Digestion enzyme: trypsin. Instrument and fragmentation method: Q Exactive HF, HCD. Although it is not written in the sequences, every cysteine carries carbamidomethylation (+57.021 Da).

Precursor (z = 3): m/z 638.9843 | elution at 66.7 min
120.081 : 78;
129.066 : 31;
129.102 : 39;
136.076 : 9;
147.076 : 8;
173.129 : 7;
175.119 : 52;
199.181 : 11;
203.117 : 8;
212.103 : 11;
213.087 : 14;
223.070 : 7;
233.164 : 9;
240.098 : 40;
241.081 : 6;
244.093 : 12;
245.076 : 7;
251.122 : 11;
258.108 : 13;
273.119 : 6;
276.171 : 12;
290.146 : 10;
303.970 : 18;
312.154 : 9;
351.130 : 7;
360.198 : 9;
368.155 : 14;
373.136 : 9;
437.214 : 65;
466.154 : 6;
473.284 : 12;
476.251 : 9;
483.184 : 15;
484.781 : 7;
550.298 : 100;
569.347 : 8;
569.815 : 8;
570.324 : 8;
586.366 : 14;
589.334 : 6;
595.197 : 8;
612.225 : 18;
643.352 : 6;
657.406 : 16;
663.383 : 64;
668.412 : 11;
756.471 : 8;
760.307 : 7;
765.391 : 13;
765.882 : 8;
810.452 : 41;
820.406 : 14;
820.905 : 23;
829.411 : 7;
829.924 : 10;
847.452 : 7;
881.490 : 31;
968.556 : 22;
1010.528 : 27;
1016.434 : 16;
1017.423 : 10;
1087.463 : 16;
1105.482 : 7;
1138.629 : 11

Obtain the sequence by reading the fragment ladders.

With a charge of 3+, the precursor at m/z 638.9843 amounts to 1913.931 Da as a neutral molecule.

The y ions, taken from the C-terminus, build up from water plus a proton (19.018):
y1 175.119: +156.101 = R
y2 290.146: +115.027 = D
y3 437.214: +147.068 = F
y4 550.298: +113.084 = L/I
y5 663.383: +113.085 = L/I
y6 810.452: +147.069 = F
y7 881.490: +71.038 = A
y8 1010.528: +129.038 = E
y9 1138.629: +128.101 = K
Beyond the last y ion, up to the whole peptide (MH+): 776.31 = an open gap

The b series is read from the N-terminus and starts from a proton (1.007):
b2 258.108: +257.101 = perhaps A + W, or C(+57.02) + P, or E + Q (order unknown)
b 1105.482: +847.374 = an open gap

The complement of y 1138.629 lies 519.21 from b 258.108: an open gap

Reading, N- to C-terminus: [257.101 Da][519.21 Da]KEAFLLFDR (unresolved stretches are given as masses). L is written for L/I.

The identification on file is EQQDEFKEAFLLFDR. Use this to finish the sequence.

EQ accounts for the 257.101 gap (calc. 257.101).
QDEF accounts for the 519.21 gap (calc. 519.197).
The whole peptide comes to 1913.916 Da, against 1913.931 measured.

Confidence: confident
Fragment matches:
120.081  imm. F
175.119  y1
240.098  b2-H2O
241.081  b2-NH3
244.093  internal-QD
245.076  internal-DE
258.108  b2
273.119  y2-NH3
276.171  internal-FK
290.146  y2
368.155  b3-H2O
373.136  internal-QDE
437.214  y3
476.251  internal-FKEA
483.184  b4-H2O
550.298  y4
569.815  y9++
612.225  b5-H2O
643.352  y10++
663.383  y5
765.391  y12++
810.452  y6
820.406  y13-H2O++
820.905  y13-NH3++
829.411  y13++
881.490  y7
1010.528  y8
1016.434  b8-H2O
1017.423  b8-NH3
1087.463  b9-H2O
1105.482  b9
1138.629  y9
Probably co-isolated: FMPKPVFVPDVALIANR, charge 3, m/z 638.70; its peaks: y3 360.198, y4 473.284, y5 586.366, y6 657.406, y7 756.471, b7 847.452, y9 968.556